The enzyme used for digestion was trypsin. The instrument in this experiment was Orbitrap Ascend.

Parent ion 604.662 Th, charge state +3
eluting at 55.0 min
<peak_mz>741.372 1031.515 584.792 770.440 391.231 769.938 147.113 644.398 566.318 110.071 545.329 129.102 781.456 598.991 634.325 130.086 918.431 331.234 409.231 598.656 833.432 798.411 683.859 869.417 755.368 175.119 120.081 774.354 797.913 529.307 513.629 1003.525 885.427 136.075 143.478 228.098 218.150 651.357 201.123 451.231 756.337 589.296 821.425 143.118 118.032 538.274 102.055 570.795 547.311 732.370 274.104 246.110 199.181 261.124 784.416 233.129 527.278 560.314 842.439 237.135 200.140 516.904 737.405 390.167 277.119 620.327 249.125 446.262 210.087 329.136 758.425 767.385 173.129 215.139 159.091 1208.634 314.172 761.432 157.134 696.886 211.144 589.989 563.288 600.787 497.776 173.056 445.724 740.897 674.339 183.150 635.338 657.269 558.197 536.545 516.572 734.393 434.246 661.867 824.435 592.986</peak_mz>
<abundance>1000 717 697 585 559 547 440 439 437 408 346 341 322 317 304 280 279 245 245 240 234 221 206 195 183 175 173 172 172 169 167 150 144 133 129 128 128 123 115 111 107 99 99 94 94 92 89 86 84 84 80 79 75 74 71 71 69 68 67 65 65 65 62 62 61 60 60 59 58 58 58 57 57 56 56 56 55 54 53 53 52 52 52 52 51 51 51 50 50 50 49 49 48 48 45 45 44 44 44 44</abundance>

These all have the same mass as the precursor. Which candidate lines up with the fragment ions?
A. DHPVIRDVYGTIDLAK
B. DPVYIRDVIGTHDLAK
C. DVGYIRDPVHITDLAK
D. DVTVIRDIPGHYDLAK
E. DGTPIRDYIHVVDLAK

E, DGTPIRDYIHVVDLAK.

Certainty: confident, 99%
Interpreted peaks: 741.372 [b_13^2], 1031.515 [b_9], 584.792 [b_10^2], 770.440 [y_13^2 13C], 391.231 [y_7^2], 769.938 [y_13^2], 147.113 [y_1], 644.398 [y_6], 566.318 [y_15^3], 110.071 [immonium H], 545.329 [y_5], 129.102 [y_1-H2O], 781.456 [y_7], 598.991 [prec-H2O^3 13C], 634.325 [b_11^2], 130.086 [y_1-NH3], 918.431 [b_8], 331.234 [y_3], 598.656 [prec-H2O^3], 833.432 [b_15^2], 798.411 [b_14^2 13C], 683.859 [b_12^2], 755.368 [b_7], 797.913 [b_14^2], 529.307 [y_9^2], 513.629 [y_13^3], 1003.525 [a_9], 136.075 [immonium Y], 218.150 [y_2], 201.123 [y_2-NH3], 451.231 [int. HVVD], 547.311 [y_14^3], 732.370 [b_13-H2O^2], 274.104 [b_3], 246.110 [a_3], 237.135 [int. HV], 200.140 [y_2-H2O], 446.262 [y_4], 314.172 [int. VVD], 761.432 [y_13-NH3^2], 211.144 [int. PI], 173.056 [b_2], 183.150 [int. PI-CO], 824.435 [b_15-H2O^2]